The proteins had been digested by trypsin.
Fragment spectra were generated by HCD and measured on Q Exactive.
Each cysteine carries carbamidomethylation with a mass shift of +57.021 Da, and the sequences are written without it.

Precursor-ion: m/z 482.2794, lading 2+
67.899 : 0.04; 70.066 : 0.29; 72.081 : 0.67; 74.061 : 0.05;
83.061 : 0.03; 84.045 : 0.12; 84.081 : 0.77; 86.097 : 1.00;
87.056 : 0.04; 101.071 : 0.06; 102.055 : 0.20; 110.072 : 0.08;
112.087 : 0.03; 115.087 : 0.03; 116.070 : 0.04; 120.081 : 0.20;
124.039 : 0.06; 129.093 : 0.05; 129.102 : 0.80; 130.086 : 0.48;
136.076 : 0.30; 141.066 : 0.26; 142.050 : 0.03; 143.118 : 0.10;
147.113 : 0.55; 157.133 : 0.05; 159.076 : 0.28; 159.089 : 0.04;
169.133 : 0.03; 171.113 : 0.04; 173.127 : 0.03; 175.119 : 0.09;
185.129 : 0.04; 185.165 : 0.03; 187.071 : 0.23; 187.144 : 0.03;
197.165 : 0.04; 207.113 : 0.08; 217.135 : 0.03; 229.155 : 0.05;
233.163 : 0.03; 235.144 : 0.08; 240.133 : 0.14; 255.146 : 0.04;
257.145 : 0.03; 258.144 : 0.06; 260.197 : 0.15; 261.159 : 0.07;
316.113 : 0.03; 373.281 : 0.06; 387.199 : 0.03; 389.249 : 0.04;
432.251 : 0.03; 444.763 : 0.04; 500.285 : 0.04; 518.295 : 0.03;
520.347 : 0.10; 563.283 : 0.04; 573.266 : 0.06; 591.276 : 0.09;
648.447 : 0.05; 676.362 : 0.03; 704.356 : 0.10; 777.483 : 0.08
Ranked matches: {"GEEKFLLK": "99%"}
Molecular formula: C45H74N10O13
Calculated mass: 962.5437 Da
Matched intensity: 66%
Bond coverage: 6 of 7
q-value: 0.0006
Specificity: one end was not made by the enzyme
Order not shown by the fragments: G1-E2
Marked peaks:
  147.113 y(1)
  260.197 y(2)
  373.281 y(3)
  520.347 y(4)
  648.447 y(5)
  777.483 y(6)
  389.249 y(6) 2+
  187.071 b(2)
  316.113 b(3)
  591.276 b(5)
  704.356 b(6)
  129.102 y(1)-H2O
  130.086 y(1)-NH3
  444.763 y(7)-H2O 2+
  573.266 b(5)-H2O
  159.076 a(2)
  563.283 a(5)
  676.362 a(6)
  233.163 int. FL-CO
  240.133 int. EK-H2O
  258.144 int. EK
  261.159 int. FL
  518.295 int. EKFL
  84.045 Imm-E-H2O
  84.081 Imm-K-NH3
  86.097 Imm-L/I
  102.055 Imm-E
  120.081 Imm-F